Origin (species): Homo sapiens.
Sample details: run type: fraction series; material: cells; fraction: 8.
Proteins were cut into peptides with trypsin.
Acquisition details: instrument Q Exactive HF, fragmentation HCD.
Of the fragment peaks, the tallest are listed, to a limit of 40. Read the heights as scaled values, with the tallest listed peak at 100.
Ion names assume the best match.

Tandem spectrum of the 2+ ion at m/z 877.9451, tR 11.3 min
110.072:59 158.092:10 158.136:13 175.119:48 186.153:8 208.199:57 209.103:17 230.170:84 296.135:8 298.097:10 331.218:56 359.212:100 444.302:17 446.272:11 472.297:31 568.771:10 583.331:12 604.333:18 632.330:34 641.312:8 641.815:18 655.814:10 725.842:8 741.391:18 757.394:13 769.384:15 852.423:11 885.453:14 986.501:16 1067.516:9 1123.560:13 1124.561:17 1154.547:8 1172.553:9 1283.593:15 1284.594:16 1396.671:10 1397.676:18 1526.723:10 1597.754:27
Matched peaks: y1 175.12 | y4 446.27 | y5 583.33 | y7 757.39 | y8 885.45 | y9 986.50 | y10 1123.56 | y11 1283.59 | y12 1396.67 | b1 359.21 | b2 472.30 | b3 632.33 | b4 769.38 | b8 1172.55 | y1-17 158.09 | b5-18 852.42 | b7-18 1067.52 | b8-18 1154.55 | a1 331.22 | a2 444.30 | a3 604.33 | a4 741.39 | int HA 209.10 | int SHA 296.14 | int C[Carbamidomethyl]H 298.10 | immonium H 110.07 | whole tag 230.17 | y10+i 1124.56 | y11+i 1284.59
Leading candidate: [TMT6plex]-ELC[Carbamidomethyl]HTQSSHASLR (confidence 0.99)
Modified residues: a TMT 6/10/11-plex tag on the N-terminus and carbamidomethylation on C3 | Formula: C69[13C]4H120N23[15N]O24S | Theoretical neutral mass: 1753.8733 Da | Explained intensity: 79% | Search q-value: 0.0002 | Protein: Ribosome-binding protein 1 (RRBP1, Q9P2E9) | Species: Homo sapiens | Observed mass: 1753.876 Da | Stretches of unproven order: A10-L12